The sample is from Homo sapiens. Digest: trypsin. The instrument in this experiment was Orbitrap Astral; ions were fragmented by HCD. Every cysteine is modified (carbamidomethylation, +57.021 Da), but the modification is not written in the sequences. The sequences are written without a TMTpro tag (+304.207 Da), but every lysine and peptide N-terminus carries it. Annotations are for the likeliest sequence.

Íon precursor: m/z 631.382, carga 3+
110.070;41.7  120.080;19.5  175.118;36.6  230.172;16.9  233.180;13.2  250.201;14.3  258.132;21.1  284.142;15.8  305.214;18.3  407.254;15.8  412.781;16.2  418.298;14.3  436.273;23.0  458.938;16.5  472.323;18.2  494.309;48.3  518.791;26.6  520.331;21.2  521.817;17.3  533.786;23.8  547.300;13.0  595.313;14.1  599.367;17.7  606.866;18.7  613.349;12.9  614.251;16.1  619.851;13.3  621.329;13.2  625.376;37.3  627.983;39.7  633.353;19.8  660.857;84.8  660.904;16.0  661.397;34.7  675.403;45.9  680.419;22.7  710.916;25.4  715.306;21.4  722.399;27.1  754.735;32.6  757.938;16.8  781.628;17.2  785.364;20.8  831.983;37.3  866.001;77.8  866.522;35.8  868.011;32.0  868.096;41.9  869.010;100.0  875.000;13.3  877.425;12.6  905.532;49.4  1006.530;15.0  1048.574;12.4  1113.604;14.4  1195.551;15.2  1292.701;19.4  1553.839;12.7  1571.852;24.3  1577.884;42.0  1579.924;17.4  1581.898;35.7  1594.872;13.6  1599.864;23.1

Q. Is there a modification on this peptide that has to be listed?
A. No modifications to list.

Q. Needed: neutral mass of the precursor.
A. 1891.124 Da. Working: subtract the proton mass 1.00728 from the m/z, then multiply by 3.

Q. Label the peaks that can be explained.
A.
- y1, 175.118
- y4, 472.323
- y6, 680.419
- y8, 905.532
- b2²⁺, 412.781
- b3²⁺, 494.309
- b5²⁺, 606.866
- b6²⁺, 675.403
- b7²⁺, 710.916
- prec-H2O³⁺, 625.376
- int(PQHAL), 547.300
- H immonium, 110.070
- whole tag, 305.214

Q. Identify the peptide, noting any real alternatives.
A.
1) SKYPQHALALR (0.99)

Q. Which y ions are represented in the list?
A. y1, y4, y6 and y8.

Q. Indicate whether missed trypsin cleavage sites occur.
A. n = 1; after K2.

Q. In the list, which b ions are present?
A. b2, b3, b5, b6 and b7.

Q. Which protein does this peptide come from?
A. SRC kinase signaling inhibitor 1 (SRCIN1, Q9C0H9), residues 89 to 99.